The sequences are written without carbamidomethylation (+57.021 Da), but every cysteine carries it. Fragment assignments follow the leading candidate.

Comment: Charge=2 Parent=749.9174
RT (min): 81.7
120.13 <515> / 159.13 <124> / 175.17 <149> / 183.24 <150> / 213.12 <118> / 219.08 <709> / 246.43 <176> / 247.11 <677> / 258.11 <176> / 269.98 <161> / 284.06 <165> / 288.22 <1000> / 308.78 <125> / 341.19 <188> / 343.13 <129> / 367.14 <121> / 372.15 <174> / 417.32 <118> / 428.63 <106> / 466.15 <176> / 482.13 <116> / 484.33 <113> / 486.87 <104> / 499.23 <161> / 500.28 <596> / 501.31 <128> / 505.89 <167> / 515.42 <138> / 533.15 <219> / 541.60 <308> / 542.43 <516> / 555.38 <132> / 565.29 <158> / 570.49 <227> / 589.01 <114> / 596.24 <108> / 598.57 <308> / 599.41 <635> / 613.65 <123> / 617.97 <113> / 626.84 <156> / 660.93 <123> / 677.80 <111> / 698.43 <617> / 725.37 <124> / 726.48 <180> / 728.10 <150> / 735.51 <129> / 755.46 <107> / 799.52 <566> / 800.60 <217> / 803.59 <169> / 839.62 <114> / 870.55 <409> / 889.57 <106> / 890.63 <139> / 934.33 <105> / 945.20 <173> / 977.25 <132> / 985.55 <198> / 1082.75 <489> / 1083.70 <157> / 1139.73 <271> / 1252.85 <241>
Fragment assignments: 175.17 = y1 +R | 288.22 = y2 +L | 500.28 = y4 +PD | 599.41 = y5 +V | 698.43 = y6 +V | 799.52 = y7 +T | 870.55 = y8 +A | 985.55 = y9 +D | 1082.75 = y10 +P | 1139.73 = y11 +G | 570.49 = y11 2+ | 1252.85 = y12 +L | 626.84 = y12 2+ | 247.11 = b2 +FV | 417.32 = b4 +LG | 219.08 = a2 | 501.31 = y4 isotope | 800.60 = y7 isotope | 1083.70 = y10 isotope
First choice: FVLGPDATVVPDLR [very strong]
Modified residues: none; Elemental formula: C69H111N17O20; Error: +0.7 ppm; Explained intensity: 51%; Bond coverage: 11 of 13; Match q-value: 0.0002; From protein: RNA-binding protein (KEC54_15195, A0AAX3WPW6); Location: 47-60; Neutral mass: 1497.820 Da

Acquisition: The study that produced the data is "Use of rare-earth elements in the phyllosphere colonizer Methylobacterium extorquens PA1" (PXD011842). The sample under study is from Methylorubrum extorquens PA1. The sample: strain: PA1; material: bacterial cells. The sample was digested using trypsin. Measured on Orbitrap Fusion (HCD). Expect fragment mass errors of up to 0.5 m/z.